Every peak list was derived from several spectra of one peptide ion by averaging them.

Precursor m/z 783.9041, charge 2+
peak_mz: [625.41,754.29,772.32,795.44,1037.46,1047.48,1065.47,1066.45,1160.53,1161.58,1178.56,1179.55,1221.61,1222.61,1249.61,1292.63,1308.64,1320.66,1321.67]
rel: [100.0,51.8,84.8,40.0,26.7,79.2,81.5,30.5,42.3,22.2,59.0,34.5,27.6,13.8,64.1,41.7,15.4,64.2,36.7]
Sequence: EEDELRPPVLAAEV 0.90
Mods: none
Calculated monoisotopic mass: 1565.7937 Da
Bonds covered: 6 of 13
Matched peaks: 795.44: y8 | 1308.64: y12 | 772.32: b6 | 1065.47: b9 | 1178.56: b10 | 1249.61: b11 | 625.41: b11++ | 1320.66: b12 | 754.29: b6-H2O | 1047.48: b9-H2O | 1160.53: b10-H2O | 1037.46: a9 | 1221.61: a11 | 1066.45: b9 13C | 1179.55: b10 13C | 1321.67: b12 13C

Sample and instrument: The origin of the sample is Zea mays. Dissociation method: HCD. Fragment masses are of low resolution, good to about 0.5 m/z.